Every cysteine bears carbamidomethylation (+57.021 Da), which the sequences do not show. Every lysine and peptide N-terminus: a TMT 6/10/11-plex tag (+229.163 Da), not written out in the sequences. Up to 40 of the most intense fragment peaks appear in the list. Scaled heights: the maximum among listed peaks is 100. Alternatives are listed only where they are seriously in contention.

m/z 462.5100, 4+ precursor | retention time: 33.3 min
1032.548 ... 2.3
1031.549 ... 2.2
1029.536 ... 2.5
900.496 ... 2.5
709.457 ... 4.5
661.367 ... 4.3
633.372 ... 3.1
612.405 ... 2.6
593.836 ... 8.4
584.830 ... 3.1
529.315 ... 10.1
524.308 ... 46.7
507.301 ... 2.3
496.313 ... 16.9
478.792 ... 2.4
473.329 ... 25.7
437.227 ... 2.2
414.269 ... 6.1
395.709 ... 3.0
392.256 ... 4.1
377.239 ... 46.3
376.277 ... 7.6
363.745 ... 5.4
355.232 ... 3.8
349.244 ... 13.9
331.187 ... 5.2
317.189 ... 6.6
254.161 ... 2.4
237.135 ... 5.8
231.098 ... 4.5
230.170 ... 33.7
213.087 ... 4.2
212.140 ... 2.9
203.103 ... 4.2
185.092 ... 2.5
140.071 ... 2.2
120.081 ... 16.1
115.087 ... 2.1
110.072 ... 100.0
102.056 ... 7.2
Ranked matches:
1. FFHETETPRPK: 0.90
Molecular formula: C80[13C]8H133N19[15N]2O22; Calculated mass: 1846.0143 Da; Share of listed intensity explained: 91%; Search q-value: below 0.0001; From protein: NADH dehydrogenase [ubiquinone] 1 alpha subcomplex subunit 6 (Ndufa6, Q9CQZ5); Organism: Mus musculus; Neutral mass: 1846.011 Da
Peak assignments:
  110.072 immonium H
  524.308 b2
  377.239 b1
  230.170 tag ion
  473.329 y2
  496.313 a2
  120.081 immonium F
  349.244 a1
  529.315 y7 2+
  593.836 y8 2+
  376.277 y1
  102.056 immonium E
  414.269 y5 2+
  363.745 y4 2+
  331.187 b3 2+
  231.098 ET internal
  709.457 y4-NH3
  661.367 b3
  203.103 ET-CO internal
  213.087 ET-H2O internal
  355.232 y4-NH3 2+
  633.372 a3
  584.830 y8-H2O 2+
  395.709 b4 2+
  612.405 y3-NH3
  478.792 y6 2+
  254.161 PR internal
  437.227 b5-H2O 2+

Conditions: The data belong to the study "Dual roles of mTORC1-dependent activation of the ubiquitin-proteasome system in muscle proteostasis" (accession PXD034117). The sample originates from Mus musculus. Proteins were subjected to digestion with trypsin. Acquired on Q Exactive HF.